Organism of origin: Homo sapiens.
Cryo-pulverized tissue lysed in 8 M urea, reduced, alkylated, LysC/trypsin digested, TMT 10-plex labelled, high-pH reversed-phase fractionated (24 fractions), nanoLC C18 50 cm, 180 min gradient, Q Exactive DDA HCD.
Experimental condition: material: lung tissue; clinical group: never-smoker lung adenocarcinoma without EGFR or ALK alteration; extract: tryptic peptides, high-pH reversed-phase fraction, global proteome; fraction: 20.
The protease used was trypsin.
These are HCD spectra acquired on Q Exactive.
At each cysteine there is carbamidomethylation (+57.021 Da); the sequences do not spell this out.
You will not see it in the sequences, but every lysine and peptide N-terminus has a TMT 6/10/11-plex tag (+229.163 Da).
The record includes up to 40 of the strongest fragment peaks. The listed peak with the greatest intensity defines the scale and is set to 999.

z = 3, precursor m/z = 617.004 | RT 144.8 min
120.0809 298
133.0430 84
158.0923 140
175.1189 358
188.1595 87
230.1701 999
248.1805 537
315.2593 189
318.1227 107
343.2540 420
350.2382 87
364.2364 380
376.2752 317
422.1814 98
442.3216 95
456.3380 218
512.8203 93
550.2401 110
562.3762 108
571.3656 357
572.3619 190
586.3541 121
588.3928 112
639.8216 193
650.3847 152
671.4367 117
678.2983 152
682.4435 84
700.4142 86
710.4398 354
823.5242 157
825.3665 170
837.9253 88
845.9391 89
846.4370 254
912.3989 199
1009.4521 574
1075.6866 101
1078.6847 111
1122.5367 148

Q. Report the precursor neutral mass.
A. It is 1847.990 Da, since (m/z − 1.00728) × 3 gives that value.

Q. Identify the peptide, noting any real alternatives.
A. LLDRLPSFQQSCR
Confidence: 99%

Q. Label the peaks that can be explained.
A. 120.0809 is immonium F | 133.0430 is immonium C(cam) | 158.0923 is y1-NH3 | 175.1189 is y1 | 230.1701 is tag ion | 315.2593 is a1 | 318.1227 is y2-NH3 | 343.2540 is b1 | 364.2364 is b4++ | 422.1814 is y3 | 456.3380 is b2 | 512.8203 is b7++ | 550.2401 is y4 | 571.3656 is b3 | 586.3541 is b8++ | 639.8216 is y10++ | 650.3847 is b9++ | 678.2983 is y5 | 710.4398 is b4-NH3 | 823.5242 is b5-NH3 | 825.3665 is y6 | 912.3989 is y7 | 1009.4521 is y8 | 1122.5367 is y9

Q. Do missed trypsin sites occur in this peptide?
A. Yes, 1: after R4.

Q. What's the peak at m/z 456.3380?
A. The peak at m/z 456.3380 is the ion b2, which here means the first 2 residues (LL), charge 1+.

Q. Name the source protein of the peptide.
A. Conserved oligomeric Golgi complex subunit 8 (COG8, Q96MW5), residues 114 to 126.

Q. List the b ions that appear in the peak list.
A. b1, b2, b3, b4, b7, b8 and b9.